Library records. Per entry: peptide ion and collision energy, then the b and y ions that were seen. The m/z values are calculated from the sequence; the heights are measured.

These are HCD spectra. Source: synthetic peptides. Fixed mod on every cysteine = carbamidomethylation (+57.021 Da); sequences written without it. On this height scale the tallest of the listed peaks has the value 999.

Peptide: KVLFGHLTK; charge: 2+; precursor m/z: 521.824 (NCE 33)
914.546[491] y_8 / 896.535[104] b_8 / 815.477[999] y_7 /
795.488[73] b_7 / 702.393[421] y_6 / 682.404[120] b_6 /
555.325[254] y_5 / 498.303[80] y_4 / 488.323[22] b_4 /
448.771[35] b_8 2+ / 361.245[102] y_3 / 341.705[53] b_6 2+ /
341.255[75] b_3 / 248.160[230] y_2 / 228.171[140] b_2 /
147.113[344] y_1

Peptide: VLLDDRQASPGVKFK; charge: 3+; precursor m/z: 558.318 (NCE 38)
1152.601[155] b_11 / 998.527[33] b_9 / 961.547[13] y_9 /
911.495[22] b_8 / 840.457[29] b_7 / 833.488[46] y_8 /
787.438[290] y_14 2+ / 762.451[94] y_7 / 730.896[709] y_13 2+ /
675.419[424] y_6 / 674.354[266] y_12 2+ / 616.841[564] y_11 2+ /
578.366[143] y_5 / 559.327[176] y_10 2+ / 521.345[63] y_4 /
422.276[450] y_3 / 420.732[15] b_7 2+ / 381.729[15] y_7 2+ /
338.213[166] y_6 2+ / 326.244[14] b_3 / 294.181[999] y_2 /
213.160[740] b_2 / 147.113[485] y_1

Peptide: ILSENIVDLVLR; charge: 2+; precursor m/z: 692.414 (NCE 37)
1270.737[108] y_11 / 1157.652[999] y_10 / 1070.620[175] y_9 /
941.578[417] y_8 / 827.535[250] y_7 / 714.451[880] y_6 /
670.377[17] b_6 / 615.382[395] y_5 / 557.293[54] b_5 /
500.355[624] y_4 / 443.250[12] b_4 / 387.271[98] y_3 /
314.207[78] b_3 / 288.203[116] y_2 / 227.175[338] b_2 /
175.119[297] y_1

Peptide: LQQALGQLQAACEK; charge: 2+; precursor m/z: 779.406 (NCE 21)
1411.700[30] b_13 / 1316.663[325] y_12 / 1282.657[30] b_12 /
1188.604[311] y_11 / 1122.627[100] b_11 / 1117.567[372] y_10 /
1051.589[75] b_10 / 1004.483[999] y_9 / 980.552[112] b_9 /
947.461[160] y_8 / 852.494[159] b_8 / 819.403[300] y_7 /
739.410[151] b_7 / 722.864[133] y_13 2+ / 706.319[341] y_6 /
658.835[739] y_12 2+ / 611.351[135] b_6 / 594.806[13] y_11 2+ /
578.260[390] y_5 / 559.287[29] y_10 2+ / 554.330[665] b_5 /
507.223[292] y_4 / 502.745[7] y_9 2+ / 441.246[571] b_4 /
436.186[384] y_3 / 370.208[453] b_3 / 276.155[111] y_2 /
242.150[733] b_2 / 147.113[74] y_1

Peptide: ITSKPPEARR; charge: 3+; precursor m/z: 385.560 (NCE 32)
725.405[189] y_6 / 628.353[135] y_5 / 521.294[459] y_9 2+ /
470.770[210] y_8 2+ / 427.254[148] y_7 2+ / 363.206[999] y_6 2+ /
314.680[142] y_5 2+ / 201.632[182] y_3 2+ / 175.119[960] y_1

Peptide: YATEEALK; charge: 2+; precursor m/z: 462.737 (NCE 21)
761.404[323] y_7 / 690.367[999] y_6 / 665.278[15] b_6 /
345.687[12] y_6 2+ / 260.197[58] y_2 / 235.108[581] b_2 /
147.113[32] y_1

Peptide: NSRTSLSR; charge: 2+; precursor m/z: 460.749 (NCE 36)
746.379[315] b_7 / 659.347[359] b_6 / 563.315[999] y_5 /
546.263[287] b_5 / 462.267[498] y_4 / 459.231[19] b_4 /
403.728[124] y_7 2+ / 375.235[143] y_3 / 360.212[84] y_6 2+ /
358.183[115] b_3 / 262.151[207] y_2 / 202.082[158] b_2 /
175.119[845] y_1

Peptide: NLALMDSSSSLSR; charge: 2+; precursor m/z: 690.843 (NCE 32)
1153.552[743] y_11 / 1082.515[769] y_10 / 969.431[999] y_9 /
838.390[626] y_8 / 723.363[458] y_7 / 636.331[102] y_6 /
549.299[76] y_5 / 462.267[30] y_4 / 412.255[122] b_4 /
375.235[21] y_3 / 299.171[819] b_3 / 262.151[49] y_2 /
228.134[953] b_2 / 175.119[61] y_1

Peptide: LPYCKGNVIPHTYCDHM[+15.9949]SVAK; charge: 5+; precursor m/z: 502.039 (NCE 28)
1227.513[36] y_10 / 1126.466[23] y_9 / 963.402[36] y_8 /
932.466[119] b_8 / 922.925[29] y_16 2+ / 803.372[30] y_7 /
787.858[32] y_13 2+ / 766.015[89] y_19 3+ / 731.316[999] y_12 2+ /
711.661[172] y_18 3+ / 688.345[60] y_6 / 682.790[129] y_11 2+ /
662.333[38] b_5 / 658.317[97] y_17 3+ / 640.334[26] b_11 2+ /
615.619[77] y_16 3+ / 614.260[293] y_10 2+ / 571.805[30] b_10 2+ /
563.736[112] y_9 2+ / 551.286[145] y_5 / 534.238[202] b_4 /
525.575[54] y_13 3+ / 523.279[52] b_9 2+ / 515.262[71] b_13 3+ /
487.880[538] y_12 3+ / 482.205[221] y_8 2+ / 466.737[335] b_8 2+ /
455.529[43] y_11 3+ / 427.225[56] b_11 3+ / 417.202[80] b_7 2+ /
409.843[44] y_10 3+ / 404.250[89] y_4 / 374.207[19] b_3 /
344.676[160] y_6 2+ / 317.218[33] y_3 / 218.150[117] y_2 /
211.144[164] b_2 / 147.113[247] y_1

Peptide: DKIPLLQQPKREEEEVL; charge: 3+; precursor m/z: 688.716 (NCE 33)
1497.791[21] y_12 / 1384.707[46] y_11 / 1256.648[51] y_10 /
1128.589[247] y_9 / 1031.537[15] y_8 / 917.489[49] b_15 2+ /
911.009[83] y_15 2+ / 903.442[50] y_7 / 854.467[825] y_14 2+ /
805.941[51] y_13 2+ / 749.399[98] y_12 2+ / 692.857[34] y_11 2+ /
581.353[52] b_10 2+ / 567.350[25] b_5 / 357.213[838] b_3 /
244.129[999] b_2 / 231.170[82] y_2 / 132.102[163] y_1